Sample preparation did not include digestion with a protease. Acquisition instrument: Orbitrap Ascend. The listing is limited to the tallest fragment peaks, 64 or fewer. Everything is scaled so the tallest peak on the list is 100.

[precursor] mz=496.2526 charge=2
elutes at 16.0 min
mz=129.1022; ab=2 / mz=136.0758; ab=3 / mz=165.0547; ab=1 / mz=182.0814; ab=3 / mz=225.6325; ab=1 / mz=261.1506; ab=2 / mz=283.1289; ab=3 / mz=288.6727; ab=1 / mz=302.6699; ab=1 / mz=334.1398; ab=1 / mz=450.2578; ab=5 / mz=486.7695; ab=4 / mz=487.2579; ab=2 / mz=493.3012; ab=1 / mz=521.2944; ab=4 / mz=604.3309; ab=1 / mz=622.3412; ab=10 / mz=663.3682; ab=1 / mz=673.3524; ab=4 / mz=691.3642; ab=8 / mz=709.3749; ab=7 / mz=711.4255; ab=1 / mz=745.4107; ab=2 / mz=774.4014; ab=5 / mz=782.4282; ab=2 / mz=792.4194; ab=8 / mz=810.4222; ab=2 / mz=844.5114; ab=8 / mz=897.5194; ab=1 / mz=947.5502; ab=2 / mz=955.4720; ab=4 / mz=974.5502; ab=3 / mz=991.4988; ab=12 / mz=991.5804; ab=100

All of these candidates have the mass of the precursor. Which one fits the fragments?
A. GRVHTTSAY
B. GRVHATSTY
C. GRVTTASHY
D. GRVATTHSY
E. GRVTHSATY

B - GRVHATSTY. Tally of matched b and y ions: 4 for A, 9 for B, 3 for C, 2 for D and 4 for E.

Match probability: 0.99
Ion assignments: [(136.08, "imm(Y)"), (182.08, "y1"), (225.63, "b4^2"), (261.15, "b5^2"), (283.13, "y2"), (302.67, "b6-18^2"), (450.26, "b4"), (493.30, "a5"), (521.29, "b5"), (604.33, "b6-18"), (622.34, "b6"), (691.36, "b7-18"), (709.37, "b7"), (782.43, "a8"), (792.42, "b8-18"), (810.42, "b8"), (991.50, "precursor")]